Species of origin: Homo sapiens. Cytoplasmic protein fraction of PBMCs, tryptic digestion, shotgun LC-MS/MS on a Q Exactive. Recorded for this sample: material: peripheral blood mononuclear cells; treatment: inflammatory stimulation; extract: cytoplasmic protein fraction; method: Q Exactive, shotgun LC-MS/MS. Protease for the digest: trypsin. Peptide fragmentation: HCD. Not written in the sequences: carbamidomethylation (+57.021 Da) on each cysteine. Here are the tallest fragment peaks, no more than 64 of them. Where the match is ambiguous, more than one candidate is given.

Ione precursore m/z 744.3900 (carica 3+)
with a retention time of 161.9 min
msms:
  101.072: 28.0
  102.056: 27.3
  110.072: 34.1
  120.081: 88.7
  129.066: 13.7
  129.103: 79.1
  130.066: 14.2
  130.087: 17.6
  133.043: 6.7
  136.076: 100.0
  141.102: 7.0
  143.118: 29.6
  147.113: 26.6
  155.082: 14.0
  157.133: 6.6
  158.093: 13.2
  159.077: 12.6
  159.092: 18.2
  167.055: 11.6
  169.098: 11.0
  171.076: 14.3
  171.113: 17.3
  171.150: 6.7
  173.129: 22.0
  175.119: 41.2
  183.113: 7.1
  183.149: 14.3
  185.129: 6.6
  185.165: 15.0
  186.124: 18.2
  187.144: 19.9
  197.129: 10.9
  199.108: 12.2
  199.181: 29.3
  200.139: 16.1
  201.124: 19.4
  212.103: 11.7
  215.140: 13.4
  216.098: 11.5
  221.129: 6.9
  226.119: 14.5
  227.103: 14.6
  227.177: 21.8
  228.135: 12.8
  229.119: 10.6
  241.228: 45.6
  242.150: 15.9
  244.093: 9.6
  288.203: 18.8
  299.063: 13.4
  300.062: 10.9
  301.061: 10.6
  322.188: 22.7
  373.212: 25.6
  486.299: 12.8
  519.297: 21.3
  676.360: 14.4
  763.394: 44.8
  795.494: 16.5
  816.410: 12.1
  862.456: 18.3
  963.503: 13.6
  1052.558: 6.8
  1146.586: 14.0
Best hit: KPFLQQFYSQTVSTASELR via the M+1 peak (90%)
PTMs: none; Chemical formula: C101H156N26O31; Calculated mass: 2229.1430 Da; Protein's organism: Homo sapiens; Observed mass: 2230.148 Da (M+1 peak); Order not fixed by the main ion series: K1-L4, Q5-Y8, S9-Q10, T14-E17
Peaks accounted for: 175.119: y1 | 288.203: y2 | 676.360: y6 | 763.394: y7 | 862.456: y8 | 963.503: y9 | 486.299: b4 | 1052.558: b8 | 158.093: y1-NH3 | 101.072: immonium Q | 102.056: immonium E | 120.081: immonium F | 136.076: immonium Y